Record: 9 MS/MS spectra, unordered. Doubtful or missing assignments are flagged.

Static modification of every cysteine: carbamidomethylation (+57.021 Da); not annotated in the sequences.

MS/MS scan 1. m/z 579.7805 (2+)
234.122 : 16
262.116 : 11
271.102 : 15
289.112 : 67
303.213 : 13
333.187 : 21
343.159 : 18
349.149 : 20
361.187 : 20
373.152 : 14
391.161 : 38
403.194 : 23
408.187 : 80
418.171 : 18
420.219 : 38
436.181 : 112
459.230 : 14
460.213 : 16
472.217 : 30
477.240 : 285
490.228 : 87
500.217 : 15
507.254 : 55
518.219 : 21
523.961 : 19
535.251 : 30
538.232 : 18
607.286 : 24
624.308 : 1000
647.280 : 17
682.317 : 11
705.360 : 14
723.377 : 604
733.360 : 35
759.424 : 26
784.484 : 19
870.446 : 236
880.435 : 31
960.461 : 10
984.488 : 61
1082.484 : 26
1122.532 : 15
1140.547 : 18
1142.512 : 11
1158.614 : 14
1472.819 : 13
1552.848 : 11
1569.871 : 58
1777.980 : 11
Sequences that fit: not identified

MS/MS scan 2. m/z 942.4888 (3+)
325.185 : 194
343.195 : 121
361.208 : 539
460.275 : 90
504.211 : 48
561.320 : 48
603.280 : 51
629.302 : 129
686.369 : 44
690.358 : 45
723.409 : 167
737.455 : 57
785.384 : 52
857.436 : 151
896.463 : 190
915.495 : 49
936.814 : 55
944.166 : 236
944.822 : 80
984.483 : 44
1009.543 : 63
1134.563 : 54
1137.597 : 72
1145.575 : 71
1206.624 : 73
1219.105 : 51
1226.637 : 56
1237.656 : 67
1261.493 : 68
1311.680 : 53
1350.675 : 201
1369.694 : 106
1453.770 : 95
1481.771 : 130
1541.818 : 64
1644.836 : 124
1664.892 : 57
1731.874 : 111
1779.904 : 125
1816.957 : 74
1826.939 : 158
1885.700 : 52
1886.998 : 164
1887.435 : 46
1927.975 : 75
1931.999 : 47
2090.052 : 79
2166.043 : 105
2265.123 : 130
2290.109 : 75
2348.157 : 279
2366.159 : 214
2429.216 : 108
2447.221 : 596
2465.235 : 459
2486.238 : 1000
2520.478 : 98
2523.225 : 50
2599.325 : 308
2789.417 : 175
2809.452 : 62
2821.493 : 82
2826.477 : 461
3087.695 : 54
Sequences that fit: no peptide assigned

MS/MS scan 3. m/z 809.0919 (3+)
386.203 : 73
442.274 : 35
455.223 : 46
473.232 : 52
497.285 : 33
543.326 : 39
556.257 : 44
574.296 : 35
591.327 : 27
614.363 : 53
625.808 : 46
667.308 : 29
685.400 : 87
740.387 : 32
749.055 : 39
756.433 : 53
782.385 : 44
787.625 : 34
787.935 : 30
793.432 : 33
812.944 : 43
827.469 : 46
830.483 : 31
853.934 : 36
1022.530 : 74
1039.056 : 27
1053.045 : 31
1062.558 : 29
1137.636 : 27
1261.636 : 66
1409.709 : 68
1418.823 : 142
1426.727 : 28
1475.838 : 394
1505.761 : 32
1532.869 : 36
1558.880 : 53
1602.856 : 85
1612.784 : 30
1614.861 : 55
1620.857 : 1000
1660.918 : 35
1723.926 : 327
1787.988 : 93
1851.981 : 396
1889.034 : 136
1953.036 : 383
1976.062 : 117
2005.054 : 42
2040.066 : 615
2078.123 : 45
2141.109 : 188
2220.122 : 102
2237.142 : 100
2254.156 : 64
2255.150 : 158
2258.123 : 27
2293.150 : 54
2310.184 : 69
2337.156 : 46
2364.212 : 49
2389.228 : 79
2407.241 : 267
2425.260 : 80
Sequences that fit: {"VVVDSYNGYLFYLLRDGIYR": "30%"}
Peak labels:
787.935	y12-NH3++
2425.260	precursor+

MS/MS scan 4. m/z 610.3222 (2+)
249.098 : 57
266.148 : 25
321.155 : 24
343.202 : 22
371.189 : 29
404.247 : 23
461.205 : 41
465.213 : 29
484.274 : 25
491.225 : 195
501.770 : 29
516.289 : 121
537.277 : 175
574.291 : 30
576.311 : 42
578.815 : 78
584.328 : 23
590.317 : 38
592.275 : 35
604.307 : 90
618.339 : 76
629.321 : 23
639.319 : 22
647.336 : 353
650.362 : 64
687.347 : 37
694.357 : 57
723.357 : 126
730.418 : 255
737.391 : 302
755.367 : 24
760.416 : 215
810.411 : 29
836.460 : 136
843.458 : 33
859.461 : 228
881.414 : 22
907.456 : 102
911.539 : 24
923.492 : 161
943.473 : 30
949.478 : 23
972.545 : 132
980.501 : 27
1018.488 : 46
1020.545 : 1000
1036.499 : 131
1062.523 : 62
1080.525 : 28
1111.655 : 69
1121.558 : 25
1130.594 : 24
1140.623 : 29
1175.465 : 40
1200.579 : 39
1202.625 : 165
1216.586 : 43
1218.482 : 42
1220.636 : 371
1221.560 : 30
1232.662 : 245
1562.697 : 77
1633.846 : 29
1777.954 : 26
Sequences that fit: {"AQPSVSLGAAYR": "95%"}
Peak labels:
537.277	y5+
650.362	y6+
737.391	y7+
836.460	y8+
923.492	y9+
1020.545	y10+
321.155	y2-NH3+
501.770	y10-H2O++
1130.594	y11-H2O+
371.189	internal PSVS
484.274	internal PSVSL

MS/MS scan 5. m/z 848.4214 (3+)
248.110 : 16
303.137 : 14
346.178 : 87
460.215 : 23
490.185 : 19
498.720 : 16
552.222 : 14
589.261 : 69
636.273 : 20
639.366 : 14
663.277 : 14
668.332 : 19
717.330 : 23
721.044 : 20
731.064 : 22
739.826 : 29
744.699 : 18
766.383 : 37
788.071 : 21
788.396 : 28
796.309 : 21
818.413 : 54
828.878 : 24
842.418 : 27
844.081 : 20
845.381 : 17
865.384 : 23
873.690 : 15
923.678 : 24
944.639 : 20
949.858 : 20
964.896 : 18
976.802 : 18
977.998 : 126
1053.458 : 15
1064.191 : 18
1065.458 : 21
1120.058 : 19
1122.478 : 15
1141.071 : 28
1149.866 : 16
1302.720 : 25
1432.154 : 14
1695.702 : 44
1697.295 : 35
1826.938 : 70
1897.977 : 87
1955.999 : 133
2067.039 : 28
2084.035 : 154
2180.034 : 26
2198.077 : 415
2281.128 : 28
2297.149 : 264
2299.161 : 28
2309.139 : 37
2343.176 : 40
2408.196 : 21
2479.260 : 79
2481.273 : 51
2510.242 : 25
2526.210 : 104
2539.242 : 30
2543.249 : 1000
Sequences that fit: no confident match

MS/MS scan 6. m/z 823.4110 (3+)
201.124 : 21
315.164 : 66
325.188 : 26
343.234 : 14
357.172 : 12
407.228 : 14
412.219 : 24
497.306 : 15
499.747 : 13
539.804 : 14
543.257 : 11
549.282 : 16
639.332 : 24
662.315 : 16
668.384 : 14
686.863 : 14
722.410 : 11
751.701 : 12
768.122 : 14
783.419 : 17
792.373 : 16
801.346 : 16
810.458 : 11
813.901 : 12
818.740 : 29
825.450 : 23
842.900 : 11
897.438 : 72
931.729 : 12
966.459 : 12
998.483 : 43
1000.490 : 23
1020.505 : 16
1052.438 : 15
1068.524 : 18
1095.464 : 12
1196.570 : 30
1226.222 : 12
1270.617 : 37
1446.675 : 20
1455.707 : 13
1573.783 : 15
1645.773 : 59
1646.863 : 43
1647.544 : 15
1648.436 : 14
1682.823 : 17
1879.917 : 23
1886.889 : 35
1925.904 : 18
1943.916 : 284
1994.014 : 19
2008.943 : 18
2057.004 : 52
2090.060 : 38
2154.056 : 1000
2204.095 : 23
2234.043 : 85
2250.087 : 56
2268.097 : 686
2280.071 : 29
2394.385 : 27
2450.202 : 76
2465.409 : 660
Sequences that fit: none found

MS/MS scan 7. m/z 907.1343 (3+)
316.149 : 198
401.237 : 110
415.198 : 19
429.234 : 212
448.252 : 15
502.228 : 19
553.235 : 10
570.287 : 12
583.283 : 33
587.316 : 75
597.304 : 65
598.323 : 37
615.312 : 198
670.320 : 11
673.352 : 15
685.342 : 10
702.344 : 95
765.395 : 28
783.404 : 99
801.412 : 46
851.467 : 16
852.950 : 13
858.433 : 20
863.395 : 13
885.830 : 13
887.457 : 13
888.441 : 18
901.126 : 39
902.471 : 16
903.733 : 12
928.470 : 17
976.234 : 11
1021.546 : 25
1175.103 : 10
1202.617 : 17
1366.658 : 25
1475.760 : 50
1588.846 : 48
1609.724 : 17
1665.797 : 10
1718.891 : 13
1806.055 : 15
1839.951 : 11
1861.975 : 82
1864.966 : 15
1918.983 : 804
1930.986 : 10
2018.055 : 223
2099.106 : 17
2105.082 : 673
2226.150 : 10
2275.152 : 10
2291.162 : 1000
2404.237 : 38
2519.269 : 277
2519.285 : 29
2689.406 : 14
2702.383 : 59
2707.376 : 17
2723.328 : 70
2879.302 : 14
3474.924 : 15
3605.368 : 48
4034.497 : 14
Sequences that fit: {"SIDIWSVGCILAEM[+15.9949]LSNRPIFPGK": "90%"}
Peak labels:
448.252	y4+
1475.760	y13+
1588.846	y14+
851.467	y15++
1861.975	y16+
1918.983	y17+
2018.055	y18+
2105.082	y19+
2291.162	y20+
2404.237	y21+
1202.617	y21++
2519.285	y22+
316.149	b3+
429.234	b4+
615.312	b5+
702.344	b6+
801.412	b7+
858.433	b8+
597.304	b5-H2O+
783.404	b7-H2O+
401.237	a4+
587.316	a5+
901.126	precursor-H2O+++
415.198	internal DIW
502.228	internal DIWS

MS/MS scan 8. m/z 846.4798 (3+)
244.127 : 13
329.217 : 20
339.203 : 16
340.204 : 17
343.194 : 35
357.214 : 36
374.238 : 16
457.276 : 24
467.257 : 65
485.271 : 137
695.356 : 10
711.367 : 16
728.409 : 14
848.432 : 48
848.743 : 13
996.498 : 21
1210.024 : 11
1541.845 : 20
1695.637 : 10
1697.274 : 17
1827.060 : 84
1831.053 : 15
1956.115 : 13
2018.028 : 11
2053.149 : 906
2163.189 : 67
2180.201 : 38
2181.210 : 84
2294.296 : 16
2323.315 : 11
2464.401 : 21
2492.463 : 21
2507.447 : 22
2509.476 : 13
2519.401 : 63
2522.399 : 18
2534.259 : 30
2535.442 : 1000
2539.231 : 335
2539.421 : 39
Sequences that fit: {"AATLQPEPAASTALHHAVALVLLSR": "90%"}
Peak labels:
1827.060	y18+
1956.115	y19+
2053.149	y20+
2181.210	y21+
2294.296	y22+
244.127	b3+
357.214	b4+
485.271	b5+
711.367	b7+
2163.189	b22+
339.203	b4-H2O+
467.257	b5-H2O+
329.217	a4+
457.276	a5+
343.194	internal TLQ

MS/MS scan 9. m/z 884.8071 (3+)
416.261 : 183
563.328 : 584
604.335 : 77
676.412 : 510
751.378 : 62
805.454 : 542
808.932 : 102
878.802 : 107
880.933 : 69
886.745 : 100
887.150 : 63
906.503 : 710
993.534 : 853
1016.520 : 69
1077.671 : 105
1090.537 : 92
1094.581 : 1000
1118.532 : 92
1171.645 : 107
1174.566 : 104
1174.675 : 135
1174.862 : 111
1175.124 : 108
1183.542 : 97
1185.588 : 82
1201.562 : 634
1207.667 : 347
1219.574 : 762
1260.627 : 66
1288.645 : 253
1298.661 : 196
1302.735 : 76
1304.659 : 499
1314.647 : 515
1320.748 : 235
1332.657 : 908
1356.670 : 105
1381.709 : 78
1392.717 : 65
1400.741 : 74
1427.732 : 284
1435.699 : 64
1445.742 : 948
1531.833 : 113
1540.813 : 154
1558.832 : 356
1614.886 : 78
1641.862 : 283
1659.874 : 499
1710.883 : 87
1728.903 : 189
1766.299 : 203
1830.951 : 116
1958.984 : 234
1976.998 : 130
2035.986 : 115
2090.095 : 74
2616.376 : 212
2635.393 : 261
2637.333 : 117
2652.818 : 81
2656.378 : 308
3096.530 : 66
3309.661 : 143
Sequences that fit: {"FASTM[+15.9949]VHTLNTILLTSTELFQLR": "99%"}
Peak labels:
416.261	y3+
563.328	y4+
676.412	y5+
805.454	y6+
906.503	y7+
993.534	y8+
1094.581	y9+
1207.667	y10+
604.335	y10++
1320.748	y11+
1118.532	b10+
1219.574	b11+
1332.657	b12+
1445.742	b13+
1558.832	b14+
1659.874	b15+
1976.998	b18+
2090.095	b19+
1302.735	y11-H2O+
1201.562	b11-H2O+
1314.647	b12-H2O+
1427.732	b13-H2O+
1540.813	b14-H2O+
1641.862	b15-H2O+
1728.903	b16-H2O+
1958.984	b18-H2O+
1090.537	a10+
1304.659	a12+
878.802	precursor-H2O+++

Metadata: Sample species: Mus musculus. The study examines the role of Lima1 in mouse embryos and pluripotent stem cells, including its control by the naive pluripotency circuit and its function in membrane blebbing and mitochondrial energetics. This proteomics dataset identifies potential Lima1 interactors by proximity-dependent biotinylation followed by enrichment of biotinylated peptides. The peptides result from digestion with trypsin. Tandem mass spectra were obtained on timsTOF Pro. Peaks come from MaxQuant's processed lists, in which most multiply charged fragments are given as 1+.